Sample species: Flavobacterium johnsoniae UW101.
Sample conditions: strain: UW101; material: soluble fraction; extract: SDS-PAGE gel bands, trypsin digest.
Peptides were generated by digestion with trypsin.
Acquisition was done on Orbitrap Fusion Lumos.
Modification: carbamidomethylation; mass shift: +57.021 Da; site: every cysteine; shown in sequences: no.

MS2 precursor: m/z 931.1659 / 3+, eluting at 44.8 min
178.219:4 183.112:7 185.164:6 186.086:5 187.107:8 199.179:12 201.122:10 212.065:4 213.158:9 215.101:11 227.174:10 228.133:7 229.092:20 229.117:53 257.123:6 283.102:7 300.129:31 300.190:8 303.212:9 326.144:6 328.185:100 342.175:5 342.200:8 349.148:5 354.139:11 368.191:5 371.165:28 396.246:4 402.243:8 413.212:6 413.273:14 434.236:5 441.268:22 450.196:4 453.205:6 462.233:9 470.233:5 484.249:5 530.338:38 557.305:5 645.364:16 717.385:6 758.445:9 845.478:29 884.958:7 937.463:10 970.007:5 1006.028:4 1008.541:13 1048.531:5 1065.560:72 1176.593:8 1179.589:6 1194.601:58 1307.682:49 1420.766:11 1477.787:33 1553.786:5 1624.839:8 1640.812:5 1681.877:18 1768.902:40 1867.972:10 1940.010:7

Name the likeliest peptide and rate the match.
IDVLINNAAVSGFGLLEGYSIDQVRK
Confidence in the match: 99%
Lower-ranked matches: none in contention

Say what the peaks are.
303.212  y2
530.338  y4
645.364  y5
758.445  y6
845.478  y7
1008.541  y8
1065.560  y9
1194.601  y10
1307.682  y11
1420.766  y12
1477.787  y13
1624.839  y14
1681.877  y15
1768.902  y16
884.958  y16++
1867.972  y17
970.007  y18++
229.117  b2
328.185  b3
441.268  b4
1048.531  y9-NH3
1176.593  y10-H2O
201.122  a2
300.190  a3
413.273  a4
185.164  int(VL-CO)
186.086  int(NA)
187.107  int(VS)
199.179  int(LI-CO)
213.158  int(VL)
215.101  int(DV)
227.174  int(LI)
228.133  int(IN)
229.092  int(NN)
257.123  int(NAA)
300.129  int(NNA)
342.175  int(INN)
349.148  int(SGFG)
371.165  int(NNAA)
413.212  int(INNA)

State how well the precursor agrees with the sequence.
Using the theoretical m/z of 931.1711, one obtains an error of -5.6 ppm.

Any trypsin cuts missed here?
n = 1; after R25.

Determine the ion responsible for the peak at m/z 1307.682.
m/z 1307.682 represents y11, namely the last 11 residues (LEGYSIDQVRK), charge 1+.